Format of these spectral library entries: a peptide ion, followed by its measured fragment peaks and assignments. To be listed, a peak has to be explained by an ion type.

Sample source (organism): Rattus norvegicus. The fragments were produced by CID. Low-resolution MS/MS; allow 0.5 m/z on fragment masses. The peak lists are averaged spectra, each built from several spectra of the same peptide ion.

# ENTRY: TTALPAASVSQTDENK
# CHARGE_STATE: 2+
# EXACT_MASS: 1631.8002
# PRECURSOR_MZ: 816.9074
#mass	I(rel)	Annotation
256.00	4	b3-H2O
274.00	4	b3
359.30	5	a4
369.20	4	b4-H2O
387.20	8	b4
505.30	5	y4
555.40	5	b6
606.20	7	y5
608.30	6	b7-H2O
624.00	30	y12^2
626.30	5	b7
680.20	11	y13^2
713.30	3	b8
734.40	7	y6
784.40	2	a9
804.30	4	y7-NH3
920.40	8	y8
921.40	3	y8 iso1
989.50	2	y9-H2O
1007.40	19	y9
1008.50	7	y9 iso1
1078.50	7	y10
1079.70	3	y10 iso1
1128.50	4	b12
1228.50	9	y12-H2O
1246.50	100	y12
1247.50	41	y12 iso1
1372.60	3	b14
Estimated confidence: firm

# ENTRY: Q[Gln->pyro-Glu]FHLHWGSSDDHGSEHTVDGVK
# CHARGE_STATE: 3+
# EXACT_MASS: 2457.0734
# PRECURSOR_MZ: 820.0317
#mass	I(rel)	Annotation
303.30	23	y3
396.20	31	b3
509.20	26	b4
583.50	100	y11^2
641.00	35	y12^2
646.30	38	b5
715.90	13	b12^2
734.30	22	y20^3
755.30	17	y7
804.90	43	y16-H2O^2
832.40	13	b6
852.60	18	b15^2
898.10	40	y17-H2O^2
907.00	82	y17^2
975.70	99	y18^2
1028.40	21	y10
1069.60	36	b19-H2O^2
1078.40	67	b19^2
1165.60	12	y11
1178.40	27	b10
1179.50	14	b10 iso1
1293.50	43	b11
1294.50	20	b11 iso1
Estimated confidence: firm

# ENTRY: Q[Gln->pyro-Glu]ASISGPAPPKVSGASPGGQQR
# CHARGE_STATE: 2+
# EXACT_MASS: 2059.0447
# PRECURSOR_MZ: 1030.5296
#mass	I(rel)	Annotation
509.30	6	b6-H2O
586.40	3	y12^2
624.30	4	b7
625.40	4	y6-NH3
642.40	34	y6
643.40	7	y6 iso1
677.40	4	b8-H2O
683.60	100	y14^2
695.40	2	b8
711.40	3	y7-H2O
729.40	19	y7
730.50	4	y7 iso1
767.60	8	y16^2
796.20	20	y17^2
800.40	5	y8
839.60	23	y18^2
857.50	20	y9
858.50	5	y9 iso1
896.20	4	y19^2
926.60	4	y10-H2O
939.70	6	y20^2
944.50	59	y10
945.50	19	y10 iso1
1021.80	5	precursor-H2O^2
1043.60	5	y11
1088.60	3	a12
1098.60	3	b12-H2O
1116.60	12	b12
1117.60	5	b12 iso1
1171.70	5	y12
1268.70	17	y13
1269.70	8	y13 iso1
1347.80	4	y14-H2O
1348.80	7	y14-NH3
1349.80	3	y14-NH3 iso1
1365.80	76	y14
1366.80	45	y14 iso1
1436.80	3	y15
1533.80	5	y16
1534.80	3	y16 iso1
1591.00	4	y17
1886.00	2	b21
Estimated confidence: firm